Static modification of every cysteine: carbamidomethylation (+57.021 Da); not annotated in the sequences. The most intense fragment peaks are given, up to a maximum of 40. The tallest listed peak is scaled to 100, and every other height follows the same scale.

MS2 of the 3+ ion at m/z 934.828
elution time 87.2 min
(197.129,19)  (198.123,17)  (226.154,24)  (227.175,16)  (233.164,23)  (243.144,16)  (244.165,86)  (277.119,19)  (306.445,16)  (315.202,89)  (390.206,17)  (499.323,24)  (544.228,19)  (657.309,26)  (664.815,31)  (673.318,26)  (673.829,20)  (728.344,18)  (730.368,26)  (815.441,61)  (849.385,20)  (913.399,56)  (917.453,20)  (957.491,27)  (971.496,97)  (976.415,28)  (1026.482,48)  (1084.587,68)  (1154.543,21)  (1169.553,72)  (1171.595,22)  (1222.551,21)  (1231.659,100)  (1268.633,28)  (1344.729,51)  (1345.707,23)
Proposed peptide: K(carb)AFEEAEKNSPAIIFIDELDAIAPK
Match confidence: 0.40
Neutral mass: 2801.462 Da
Fragment matches: {"1231.659": "y11", "971.496": "y9", "315.202": "y3", "244.165": "y2", "1084.587": "y10", "1344.729": "y12", "664.815": "b12-NH3++", "673.318": "b12++", "226.154": "y2-H2O", "499.323": "y5", "277.119": "internal-FE", "390.206": "b3", "227.175": "internal-II", "243.144": "b2"}

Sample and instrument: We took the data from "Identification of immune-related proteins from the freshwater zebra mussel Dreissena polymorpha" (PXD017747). The sample analysed here came from Dreissena polymorpha. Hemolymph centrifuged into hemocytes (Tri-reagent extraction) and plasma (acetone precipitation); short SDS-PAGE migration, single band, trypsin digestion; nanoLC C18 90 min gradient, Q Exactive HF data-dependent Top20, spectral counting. Proteolytic enzyme: trypsin. Tandem mass spectra were obtained on Q Exactive HF.